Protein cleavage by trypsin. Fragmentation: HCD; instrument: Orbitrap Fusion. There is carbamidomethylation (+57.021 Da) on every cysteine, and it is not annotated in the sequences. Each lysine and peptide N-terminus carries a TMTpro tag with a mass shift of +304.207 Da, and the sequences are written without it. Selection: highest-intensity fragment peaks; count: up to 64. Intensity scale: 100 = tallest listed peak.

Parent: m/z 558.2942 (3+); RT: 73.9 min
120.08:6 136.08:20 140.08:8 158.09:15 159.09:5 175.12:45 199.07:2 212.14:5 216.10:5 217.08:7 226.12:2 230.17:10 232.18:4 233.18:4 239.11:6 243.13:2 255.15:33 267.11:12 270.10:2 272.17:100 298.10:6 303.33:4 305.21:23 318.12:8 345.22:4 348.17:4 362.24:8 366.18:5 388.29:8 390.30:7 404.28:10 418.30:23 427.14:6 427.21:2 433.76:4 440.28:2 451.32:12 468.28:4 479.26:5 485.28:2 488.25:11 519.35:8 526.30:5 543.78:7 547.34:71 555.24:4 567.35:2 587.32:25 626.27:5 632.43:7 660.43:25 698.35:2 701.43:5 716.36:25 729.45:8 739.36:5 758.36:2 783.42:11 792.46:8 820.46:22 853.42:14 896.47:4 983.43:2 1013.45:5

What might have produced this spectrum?
LEICHEVSEPR, probability 0.99

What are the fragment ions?
158.09 y1-17, 175.12 y1, 199.07 int(SE-18), 217.08 int(SE), 239.11 int(HE-28), 243.13 int(EI), 255.15 y2-17, 267.11 int(HE), 270.10 int(CH-28), 272.17 y2, 298.10 int(CH), 305.21 cleaved tag, 348.17 int(HEV-18), 366.18 int(HEV), 390.30 a1, 418.30 b1, 427.14 int(CHE), 427.21 y7^2, 479.26 b5^2, 488.25 y4, 519.35 a2, 543.78 b6^2, 547.34 b2, 587.32 y5, 632.43 a3, 660.43 b3, 698.35 y6-18, 716.36 y6, 792.46 a4, 820.46 b4, 853.42 y7, 1013.45 y8

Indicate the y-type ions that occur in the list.
y1, y2, y4, y5, y6, y7 and y8.

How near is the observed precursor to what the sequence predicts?
Error +2.0 ppm vs. calculated m/z 558.2931.

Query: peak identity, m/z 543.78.
The signal at m/z 543.78 corresponds to b6^2, namely the first 6 residues (LEICHE), charge 2+.